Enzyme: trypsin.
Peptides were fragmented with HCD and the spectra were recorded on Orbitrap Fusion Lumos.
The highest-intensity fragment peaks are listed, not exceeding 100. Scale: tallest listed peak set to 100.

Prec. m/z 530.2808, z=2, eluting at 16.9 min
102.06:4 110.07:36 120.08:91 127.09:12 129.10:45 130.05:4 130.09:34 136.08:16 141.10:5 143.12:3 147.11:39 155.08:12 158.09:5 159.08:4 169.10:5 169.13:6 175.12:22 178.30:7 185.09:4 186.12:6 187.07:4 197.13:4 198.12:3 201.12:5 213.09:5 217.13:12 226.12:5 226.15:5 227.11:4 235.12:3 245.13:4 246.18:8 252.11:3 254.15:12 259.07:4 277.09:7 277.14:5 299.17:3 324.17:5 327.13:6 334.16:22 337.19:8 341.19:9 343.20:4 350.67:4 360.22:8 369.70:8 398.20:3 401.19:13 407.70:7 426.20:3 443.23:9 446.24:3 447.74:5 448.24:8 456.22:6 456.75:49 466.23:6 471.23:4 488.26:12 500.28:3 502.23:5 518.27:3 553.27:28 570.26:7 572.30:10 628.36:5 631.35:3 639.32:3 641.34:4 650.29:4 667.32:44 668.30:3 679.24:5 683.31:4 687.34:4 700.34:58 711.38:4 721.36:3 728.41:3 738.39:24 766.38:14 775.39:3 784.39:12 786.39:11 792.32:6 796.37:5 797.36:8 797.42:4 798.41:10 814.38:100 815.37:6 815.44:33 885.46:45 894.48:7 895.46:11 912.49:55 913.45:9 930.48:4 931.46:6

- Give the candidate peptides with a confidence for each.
  FPSRPDNVK (99%)

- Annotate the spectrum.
  imm. F (120.08); y1-H2O (129.10); y1-NH3 (130.09); y1 (147.11); internal-PS (185.09); internal-PD (213.09); a2 (217.13); b2 (245.13); y2 (246.18); internal-PDN (327.13); internal-PSR (341.19); y3-NH3 (343.20); b6 2+ (350.67); y3 (360.22); b7 2+ (407.70); internal-PDNV (426.20); y8-H2O 2+ (447.74); y8-NH3 2+ (448.24); internal-SRPD (456.22); y8 2+ (456.75); b4-NH3 (471.23); b4 (488.26); internal-PSRPD (553.27); y5 (572.30); internal-PSRPDN (667.32); b6-NH3 (683.31); b6 (700.34); y6-NH3 (711.38); y6 (728.41); a7 (786.39); b7-H2O (796.37); b7-NH3 (797.36); y7-H2O (797.42); y7-NH3 (798.41); b7 (814.38); y7 (815.44); a8 (885.46); y8-H2O (894.48); y8-NH3 (895.46); y8 (912.49); b8 (913.45)

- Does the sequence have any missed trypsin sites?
  Missed sites: 0.

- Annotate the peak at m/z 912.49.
  Peak m/z 912.49 -> y8: the last 8 residues (PSRPDNVK), charge 1+.

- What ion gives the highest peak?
  What appears at m/z 814.38 is b7, namely the first 7 residues (FPSRPDN), charge 1+.